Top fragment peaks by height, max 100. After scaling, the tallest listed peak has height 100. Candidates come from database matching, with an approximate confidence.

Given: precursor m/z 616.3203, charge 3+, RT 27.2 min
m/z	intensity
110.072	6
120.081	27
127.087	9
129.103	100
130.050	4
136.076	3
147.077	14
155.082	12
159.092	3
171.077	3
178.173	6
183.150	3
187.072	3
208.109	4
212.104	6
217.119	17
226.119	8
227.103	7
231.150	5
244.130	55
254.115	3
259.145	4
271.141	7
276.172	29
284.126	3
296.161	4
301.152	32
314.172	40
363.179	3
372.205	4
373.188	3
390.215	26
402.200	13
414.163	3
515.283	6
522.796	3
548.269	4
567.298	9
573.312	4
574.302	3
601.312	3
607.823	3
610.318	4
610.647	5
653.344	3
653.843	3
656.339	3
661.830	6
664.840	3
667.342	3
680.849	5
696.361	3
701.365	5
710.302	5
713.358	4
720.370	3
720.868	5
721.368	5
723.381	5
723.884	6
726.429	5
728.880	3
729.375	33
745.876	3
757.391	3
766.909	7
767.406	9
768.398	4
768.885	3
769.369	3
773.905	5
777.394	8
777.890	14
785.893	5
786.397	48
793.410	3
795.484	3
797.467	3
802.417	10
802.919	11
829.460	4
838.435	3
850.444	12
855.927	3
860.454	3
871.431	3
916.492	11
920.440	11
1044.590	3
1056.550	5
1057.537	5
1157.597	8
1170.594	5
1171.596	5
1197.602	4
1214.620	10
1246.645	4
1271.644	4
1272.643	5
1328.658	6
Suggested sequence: FKNPNSDKSKWLTGPQ, 0.99
Monoisotopic mass: 1845.9373 Da; Precursor error: +0.9 ppm; Explained intensity: 57%; Backbone bonds with an ion: 14 of 15; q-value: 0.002; Precursor neutral mass: 1845.939 Da; Stretches of unproven order: S6-D7
Fragment ions:
- y(1)+, 147.077
- y(2)+, 244.130
- y(3)+, 301.152
- y(4)+, 402.200
- y(5)+, 515.283
- y(6)+, 701.365
- y(7)+, 829.460
- y(8)+, 916.492
- y(9)+, 1044.590
- y(9)++, 522.796
- y(11)+, 1246.645
- y(12)++, 680.849
- y(13)++, 729.375
- y(14)++, 786.397
- y(15)++, 850.444
- y(15)+++, 567.298
- b(2)+, 276.172
- b(3)+, 390.215
- b(5)+, 601.312
- b(12)++, 723.381
- b(13)++, 773.905
- b(14)++, 802.417
- y(1)-NH3+, 130.050
- y(2)-H2O+, 226.119
- y(2)-NH3+, 227.103
- y(3)-NH3+, 284.126
- y(13)-H2O++, 720.370
- y(13)-NH3++, 720.868
- y(14)-H2O++, 777.394
- y(14)-NH3++, 777.890
- b(2)-NH3+, 259.145
- b(3)-H2O+, 372.205
- b(3)-NH3+, 373.188
- b(14)-H2O++, 793.410
- a(5)+, 573.312
- precursor-H2O+++, 610.318
- precursor-NH3+++, 610.647
- GP-CO internal, 127.087
- GP internal, 155.082
- NP internal, 212.104
- PNSD internal, 414.163
- F immonium, 120.081
- W immonium, 159.092
- y(13)-NH3++ iso1, 721.368
- b(12)++ iso1, 723.884
- b(14)++ iso1, 802.919

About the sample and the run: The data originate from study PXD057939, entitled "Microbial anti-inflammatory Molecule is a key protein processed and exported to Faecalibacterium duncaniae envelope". The sample derives from Faecalibacterium duncaniae. Experimental condition: strain: A2-165; medium: BHIS-GAC (brain heart infusion, yeast extract, glucose, acetate, cysteine); material: culture supernatant; extract: Oasis HLB solid-phase extraction, 10 kDa filtrate (peptides); time: 25 h (late stationary phase). Enzyme: none (no digestion step). Run on Orbitrap Fusion Lumos, fragmented with HCD.